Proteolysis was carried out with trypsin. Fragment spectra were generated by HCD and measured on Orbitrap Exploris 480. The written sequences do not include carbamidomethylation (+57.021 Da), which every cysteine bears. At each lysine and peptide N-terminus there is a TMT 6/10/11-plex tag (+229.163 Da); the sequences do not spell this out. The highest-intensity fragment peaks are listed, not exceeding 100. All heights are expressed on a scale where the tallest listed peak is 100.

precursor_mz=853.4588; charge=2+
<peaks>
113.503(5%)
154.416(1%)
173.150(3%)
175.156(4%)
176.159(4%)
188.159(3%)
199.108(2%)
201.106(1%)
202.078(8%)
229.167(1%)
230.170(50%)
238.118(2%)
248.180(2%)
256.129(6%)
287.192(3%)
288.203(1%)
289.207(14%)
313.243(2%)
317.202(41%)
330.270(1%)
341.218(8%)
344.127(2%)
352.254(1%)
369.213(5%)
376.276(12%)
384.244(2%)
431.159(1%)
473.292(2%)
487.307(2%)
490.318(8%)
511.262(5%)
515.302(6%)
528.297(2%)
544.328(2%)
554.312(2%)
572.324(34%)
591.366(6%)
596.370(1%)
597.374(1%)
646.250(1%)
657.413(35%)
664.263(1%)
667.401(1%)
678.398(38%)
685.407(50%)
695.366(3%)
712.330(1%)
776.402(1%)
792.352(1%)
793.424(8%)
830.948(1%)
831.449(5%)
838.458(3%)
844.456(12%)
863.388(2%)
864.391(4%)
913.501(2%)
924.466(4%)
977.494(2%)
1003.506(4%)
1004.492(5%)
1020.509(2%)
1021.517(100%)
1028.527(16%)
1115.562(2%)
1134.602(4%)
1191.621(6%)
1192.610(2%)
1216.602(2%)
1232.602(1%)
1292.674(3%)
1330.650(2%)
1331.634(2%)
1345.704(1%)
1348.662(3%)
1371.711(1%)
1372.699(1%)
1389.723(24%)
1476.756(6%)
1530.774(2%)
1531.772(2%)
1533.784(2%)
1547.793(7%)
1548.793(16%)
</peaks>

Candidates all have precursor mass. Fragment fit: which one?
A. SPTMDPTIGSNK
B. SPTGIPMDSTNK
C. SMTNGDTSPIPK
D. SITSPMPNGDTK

Answer: B
Count the b and y ions that match: 10 for A, 22 for B, 5 for C and 5 for D.

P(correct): 0.90
Peak annotations: 199.108 is internal PT | 230.170 is intact tag | 238.118 is internal PTG-H2O | 256.129 is internal PTG | 289.207 is a1 | 317.202 is b1 | 344.127 is internal PMD | 369.213 is internal PTGI | 376.276 is y1 | 431.159 is internal PMDS | 473.292 is y2-NH3 | 487.307 is a3 | 490.318 is y2 | 511.262 is y7²⁺ | 515.302 is b3 | 544.328 is a4 | 554.312 is b4-H2O | 572.324 is b4 | 591.366 is y3 | 646.250 is internal PMDSTN | 657.413 is a5 | 667.401 is b5-H2O | 678.398 is y4 | 685.407 is b5 | 695.366 is y11²⁺ | 776.402 is y5-NH3 | 793.424 is y5 | 844.456 is precursor-H2O²⁺ | 913.501 is b7 | 924.466 is y6 | 1003.506 is y7-H2O | 1004.492 is y7-NH3 | 1021.517 is y7 | 1028.527 is b8 | 1115.562 is b9 | 1134.602 is y8 | 1191.621 is y9 | 1216.602 is b10 | 1292.674 is y10 | 1330.650 is b11 | 1371.711 is y11-H2O | 1372.699 is y11-NH3 | 1389.723 is y11